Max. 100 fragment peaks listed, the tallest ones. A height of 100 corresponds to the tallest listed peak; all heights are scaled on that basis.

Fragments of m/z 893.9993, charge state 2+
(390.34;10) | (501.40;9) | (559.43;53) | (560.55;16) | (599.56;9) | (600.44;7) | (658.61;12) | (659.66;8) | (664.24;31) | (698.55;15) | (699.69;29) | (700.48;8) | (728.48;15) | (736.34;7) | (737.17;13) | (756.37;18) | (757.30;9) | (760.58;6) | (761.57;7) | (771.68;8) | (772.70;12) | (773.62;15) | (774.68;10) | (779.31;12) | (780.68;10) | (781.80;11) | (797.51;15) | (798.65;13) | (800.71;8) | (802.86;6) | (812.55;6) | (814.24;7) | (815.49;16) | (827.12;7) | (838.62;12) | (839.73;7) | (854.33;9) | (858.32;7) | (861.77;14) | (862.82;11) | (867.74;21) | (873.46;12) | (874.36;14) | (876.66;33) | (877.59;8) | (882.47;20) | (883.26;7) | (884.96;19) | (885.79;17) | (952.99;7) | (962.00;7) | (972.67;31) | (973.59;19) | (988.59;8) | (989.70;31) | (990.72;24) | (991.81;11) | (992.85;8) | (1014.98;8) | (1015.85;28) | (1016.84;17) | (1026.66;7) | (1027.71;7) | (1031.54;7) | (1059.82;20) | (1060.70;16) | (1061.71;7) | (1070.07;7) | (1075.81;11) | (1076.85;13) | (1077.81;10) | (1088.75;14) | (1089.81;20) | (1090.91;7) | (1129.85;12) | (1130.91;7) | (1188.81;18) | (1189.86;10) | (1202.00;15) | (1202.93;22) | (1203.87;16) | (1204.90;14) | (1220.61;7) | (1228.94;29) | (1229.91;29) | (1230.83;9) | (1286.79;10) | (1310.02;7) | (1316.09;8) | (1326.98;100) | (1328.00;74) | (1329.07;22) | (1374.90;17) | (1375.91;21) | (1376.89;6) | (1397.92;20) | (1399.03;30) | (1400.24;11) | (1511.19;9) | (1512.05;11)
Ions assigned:
ion	m/z
y5	559.43
y6 +V	658.61
y7 +D	773.62
y9 +LE	1015.85
y11 +TL	1229.91
y12 +P	1326.98
y12^2	664.24
y13 +A	1397.92
y13^2	699.69
y14 +I	1511.19
y14^2	756.37
b3 +LYI	390.34
b7	772.70
b9 +LE	1014.98
b10 +D	1129.85
b11 +V	1228.94
y12-NH3	1310.02
b8-H2O	867.74
y5 iso1	560.55
y9 iso1	1016.84
b10 iso1	1130.91
y11 iso1	1230.83
y12 iso1	1328.00
Top candidate: LYIAPTLLEDVPLDSK (99%)
Modified residues: none | Precursor error: +4.3 ppm | Backbone bonds with an ion: 8 of 15 | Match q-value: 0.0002 | Neutral mass: 1785.984 Da | Stretches of unproven order: L1-Y2, T6-L7, L8-E9, P12-K16

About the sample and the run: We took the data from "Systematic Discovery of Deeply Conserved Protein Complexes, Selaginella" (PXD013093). The sample was taken from Selaginella moellendorffii. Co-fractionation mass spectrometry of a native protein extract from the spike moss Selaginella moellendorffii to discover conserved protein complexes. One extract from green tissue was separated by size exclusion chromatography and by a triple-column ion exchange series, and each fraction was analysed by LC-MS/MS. Experimental condition: run type: fraction series; material: green tissue; extract: native protein extract, size exclusion chromatography; fraction: SEC fraction 12. Protein digestion was performed with trypsin. Instrument: Orbitrap Fusion Lumos. The fragment scans are low resolution (about ±0.5 m/z).